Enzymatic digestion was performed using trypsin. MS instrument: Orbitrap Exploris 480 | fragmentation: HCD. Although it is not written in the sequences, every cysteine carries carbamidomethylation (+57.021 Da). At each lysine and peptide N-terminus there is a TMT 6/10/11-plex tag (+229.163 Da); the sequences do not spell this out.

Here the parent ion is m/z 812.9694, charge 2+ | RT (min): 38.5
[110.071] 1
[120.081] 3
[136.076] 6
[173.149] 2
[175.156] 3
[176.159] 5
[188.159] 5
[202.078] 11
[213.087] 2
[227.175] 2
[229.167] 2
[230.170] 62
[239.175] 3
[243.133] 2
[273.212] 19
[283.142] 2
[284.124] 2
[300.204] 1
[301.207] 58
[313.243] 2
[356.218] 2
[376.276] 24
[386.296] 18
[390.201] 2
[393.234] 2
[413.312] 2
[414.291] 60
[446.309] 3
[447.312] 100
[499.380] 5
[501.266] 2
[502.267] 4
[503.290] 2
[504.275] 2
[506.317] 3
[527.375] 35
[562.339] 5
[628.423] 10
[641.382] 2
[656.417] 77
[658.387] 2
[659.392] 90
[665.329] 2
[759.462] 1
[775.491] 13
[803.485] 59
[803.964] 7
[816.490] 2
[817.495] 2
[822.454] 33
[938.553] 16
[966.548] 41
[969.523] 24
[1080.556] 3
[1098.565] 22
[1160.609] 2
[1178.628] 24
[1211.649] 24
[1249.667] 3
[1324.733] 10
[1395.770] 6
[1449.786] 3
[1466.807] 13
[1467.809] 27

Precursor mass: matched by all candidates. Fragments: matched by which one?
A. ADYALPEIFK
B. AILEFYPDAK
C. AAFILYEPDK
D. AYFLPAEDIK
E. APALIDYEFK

B fits best. Matched b and y fragment ions: 4 for A, 17 for B, 4 for C, 4 for D and 4 for E.

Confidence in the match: confident, 99%
Fragment ions: 120.081: imm F, 136.076: imm Y, 213.087: internal-PD, 227.175: internal-IL, 230.170: whole tag, 243.133: internal-LE, 273.212: a1+, 284.124: internal-PDA, 301.207: b1+, 356.218: internal-ILE, 376.276: y1+, 386.296: a2+, 390.201: internal-LEF, 414.291: b2+, 447.312: y2+, 499.380: a3+, 503.290: internal-ILEF, 527.375: b3+, 562.339: y3+, 628.423: a4+, 641.382: y4-H2O+, 656.417: b4+, 659.392: y4+, 775.491: a5+, 803.485: b5+, 803.964: p-H2O++, 822.454: y5+, 938.553: a6+, 966.548: b6+, 969.523: y6+, 1080.556: y7-H2O+, 1098.565: y7+, 1160.609: b8-H2O+, 1178.628: b8+, 1211.649: y8+, 1249.667: b9+, 1324.733: y9+